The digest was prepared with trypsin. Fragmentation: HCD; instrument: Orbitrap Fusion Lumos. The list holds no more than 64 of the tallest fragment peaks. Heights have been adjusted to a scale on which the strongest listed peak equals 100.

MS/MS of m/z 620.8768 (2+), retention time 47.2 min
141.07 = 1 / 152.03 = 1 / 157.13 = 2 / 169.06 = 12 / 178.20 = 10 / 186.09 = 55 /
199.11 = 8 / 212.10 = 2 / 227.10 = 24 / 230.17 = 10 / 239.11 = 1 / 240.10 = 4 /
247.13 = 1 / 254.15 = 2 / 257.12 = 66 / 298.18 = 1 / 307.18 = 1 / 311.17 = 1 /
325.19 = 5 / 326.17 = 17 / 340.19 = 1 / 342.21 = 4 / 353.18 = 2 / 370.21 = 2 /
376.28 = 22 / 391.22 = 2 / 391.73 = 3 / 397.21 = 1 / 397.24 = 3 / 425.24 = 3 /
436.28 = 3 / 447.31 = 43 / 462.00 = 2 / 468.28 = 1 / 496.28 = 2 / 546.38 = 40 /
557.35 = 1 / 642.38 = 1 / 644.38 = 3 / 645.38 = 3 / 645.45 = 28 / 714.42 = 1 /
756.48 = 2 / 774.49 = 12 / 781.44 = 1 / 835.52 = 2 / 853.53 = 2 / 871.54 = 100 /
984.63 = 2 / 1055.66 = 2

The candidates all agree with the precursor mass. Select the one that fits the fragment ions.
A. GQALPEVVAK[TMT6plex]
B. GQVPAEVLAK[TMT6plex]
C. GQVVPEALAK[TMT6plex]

GQALPEVVAK[TMT6plex], labeled A. The matched b and y ions number 12 for A, 4 for B and 4 for C.

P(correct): 99%
Labelled peaks:
  376.28 y1
  447.31 y2
  546.38 y3
  645.45 y4
  774.49 y5
  871.54 y6
  436.28 y6++
  984.63 y7
  1055.66 y8
  186.09 b2
  257.12 b3
  370.21 b4
  756.48 y5-H2O
  853.53 y6-H2O
  169.06 b2-NH3
  239.11 b3-H2O
  240.10 b3-NH3
  353.18 b4-NH3
  342.21 a4
  199.11 internal PE-CO
  227.10 internal PE
  326.17 internal PEV
  340.19 internal LPE
  425.24 internal PEVV
  496.28 internal PEVVA
  230.17 whole tag